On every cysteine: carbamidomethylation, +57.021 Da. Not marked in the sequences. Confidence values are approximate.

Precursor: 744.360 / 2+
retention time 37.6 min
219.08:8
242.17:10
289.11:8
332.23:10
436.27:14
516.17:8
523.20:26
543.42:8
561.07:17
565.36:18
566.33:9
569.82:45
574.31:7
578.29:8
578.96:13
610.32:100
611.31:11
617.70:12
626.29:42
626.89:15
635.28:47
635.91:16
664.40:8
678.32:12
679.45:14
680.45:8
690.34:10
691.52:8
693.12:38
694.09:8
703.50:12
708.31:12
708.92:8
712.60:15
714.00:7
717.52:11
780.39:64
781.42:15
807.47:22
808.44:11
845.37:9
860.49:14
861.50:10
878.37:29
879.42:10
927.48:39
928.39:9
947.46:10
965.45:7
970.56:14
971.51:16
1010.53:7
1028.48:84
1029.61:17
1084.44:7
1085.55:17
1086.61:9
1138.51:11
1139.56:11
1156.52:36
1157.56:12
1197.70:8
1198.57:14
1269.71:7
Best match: AFIQTM(+15.99)GISSSSDK (very likely, 90%)
PTMs: oxidation on M6 | Chemical formula: C62H102N16O24S | Cleavages seen: 10 of 13 | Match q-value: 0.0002 | Neutral mass: 1486.705 Da
What each peak is: 219.08 b2, 332.23 b3, 436.27 y4, 523.20 y5, 543.42 b5-H2O, 561.07 b5, 569.82 y11-H2O^2, 578.96 y11^2, 610.32 y6, 611.31 y6 isotope, 626.29 y12-H2O^2, 635.28 y12^2, 690.34 b6-H2O, 708.31 b6, 708.92 y13^2, 780.39 y8, 781.42 y8 isotope, 860.49 b8-H2O, 878.37 b8, 879.42 b8 isotope, 927.48 y9, 928.39 y9 isotope, 947.46 b9-H2O, 965.45 b9, 1010.53 y10-H2O, 1028.48 y10, 1029.61 y10 isotope, 1138.51 y11-H2O, 1139.56 b11, 1156.52 y11, 1157.56 y11 isotope, 1269.71 y12

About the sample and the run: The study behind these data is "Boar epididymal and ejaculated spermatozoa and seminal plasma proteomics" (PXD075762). The sample under study is from Sus scrofa domesticus. The peptides come from proteins digested with trypsin. Data were collected with CID fragmentation on LTQ Orbitrap Velos. MS2 resolution: low (0.5 m/z tolerance).